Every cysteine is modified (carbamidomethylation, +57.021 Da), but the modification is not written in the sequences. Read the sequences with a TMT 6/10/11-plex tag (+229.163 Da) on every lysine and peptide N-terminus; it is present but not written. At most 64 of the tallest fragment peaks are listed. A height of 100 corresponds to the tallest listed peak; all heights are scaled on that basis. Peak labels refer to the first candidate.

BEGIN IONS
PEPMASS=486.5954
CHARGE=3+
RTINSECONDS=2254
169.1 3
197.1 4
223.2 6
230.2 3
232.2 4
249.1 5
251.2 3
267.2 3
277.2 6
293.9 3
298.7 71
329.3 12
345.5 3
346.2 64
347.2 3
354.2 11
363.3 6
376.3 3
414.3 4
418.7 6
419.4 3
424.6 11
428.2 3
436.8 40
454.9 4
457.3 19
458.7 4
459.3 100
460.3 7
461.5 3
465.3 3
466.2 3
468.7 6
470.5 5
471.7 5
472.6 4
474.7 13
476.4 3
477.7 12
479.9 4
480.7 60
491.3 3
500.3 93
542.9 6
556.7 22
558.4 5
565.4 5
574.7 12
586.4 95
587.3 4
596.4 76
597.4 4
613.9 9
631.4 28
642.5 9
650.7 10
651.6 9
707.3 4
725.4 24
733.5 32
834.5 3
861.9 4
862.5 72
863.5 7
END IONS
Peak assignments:
- y(2) +GR, 232.2
- y(3) +N, 346.2
- y(4) +I, 459.3
- y(4)²⁺, 230.2
- y(5) +H, 596.4
- y(5)²⁺, 298.7
- y(6) +E, 725.4
- y(6)²⁺, 363.3
- y(7)²⁺ +F, 436.8
- y(9)²⁺ +QE, 565.4
- b(1) +V, 329.3
- b(2) +Q, 457.3
- b(3) +E, 586.4
- b(4) +F, 733.5
- b(5) +E, 862.5
- b(6)²⁺ +H, 500.3
- b(8)²⁺ +IN, 613.9
- b(9)²⁺ +G, 642.5
- y(6)-H2O²⁺, 354.2
- a(3), 558.4
- prec-H2O³⁺, 480.7
- y(4) 13C, 460.3
- b(3) 13C, 587.3
- y(5) 13C, 597.4
- b(5) 13C, 863.5
Best candidate: VQEFEHINGR (confident, 99%)
Calculated mass: 1456.7626 Da
Error: +1.2 ppm
Share of listed intensity explained: 78%
Cleavages seen: 9 of 9
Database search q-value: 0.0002
From protein: Chromodomain-helicase-DNA-binding protein 3 (CHD3, Q12873)
Precursor neutral mass: 1456.764 Da
Residues the ladder does not order: none

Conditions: The analysed material came from Homo sapiens. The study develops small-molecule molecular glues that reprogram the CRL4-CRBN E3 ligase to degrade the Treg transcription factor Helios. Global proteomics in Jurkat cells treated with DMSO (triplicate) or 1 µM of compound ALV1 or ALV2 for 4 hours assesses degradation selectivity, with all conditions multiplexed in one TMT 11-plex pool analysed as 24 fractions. Sample details: run type: fraction series; strain: Jurkat; material: cells; health: T-cell acute lymphoblastic leukemia cell line; time: 4 hours; tmt channels: vehicle (DMSO) x3, ALV1 1 µM, ALV2 1 µM; fraction: 9. Protein cleavage by trypsin. The instrument in this experiment was Orbitrap Fusion Lumos; ions were fragmented by CID. MS2 resolution: low (0.5 m/z tolerance).